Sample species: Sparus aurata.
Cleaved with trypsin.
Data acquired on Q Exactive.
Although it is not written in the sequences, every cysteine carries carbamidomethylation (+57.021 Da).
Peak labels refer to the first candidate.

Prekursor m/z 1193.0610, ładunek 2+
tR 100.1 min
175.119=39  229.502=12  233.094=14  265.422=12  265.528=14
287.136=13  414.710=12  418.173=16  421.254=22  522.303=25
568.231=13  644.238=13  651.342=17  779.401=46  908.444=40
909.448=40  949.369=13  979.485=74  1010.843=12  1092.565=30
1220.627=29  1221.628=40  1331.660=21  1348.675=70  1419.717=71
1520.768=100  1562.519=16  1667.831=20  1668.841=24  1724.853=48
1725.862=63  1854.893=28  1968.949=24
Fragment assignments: 175.119: y1; 233.094: b2; 287.136: int. TGQ; 418.173: b4; 421.254: y3; 522.303: y4; 644.238: b6-NH3; 651.342: y5; 779.401: y6; 908.444: y7; 909.448: y7 M+1; 949.369: b9-NH3; 979.485: y8; 1092.565: y9; 1220.627: y10; 1221.628: y10 M+1; 1331.660: y11-NH3; 1348.675: y11; 1419.717: y12; 1520.768: y13; 1667.831: y14; 1668.841: y14 M+1; 1724.853: y15; 1725.862: y15 M+1
Sequences that fit: {"MTGQNEGFTAQQLAEQETFVR": 0.99}
Modified residues: none
Precursor error: +0.3 ppm
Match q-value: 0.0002
Protein's organism: Sparus aurata
Precursor neutral mass: 2384.107 Da
Order not fixed by the main ion series: M1-T2, G3-Q4, N5-E6, F19-V20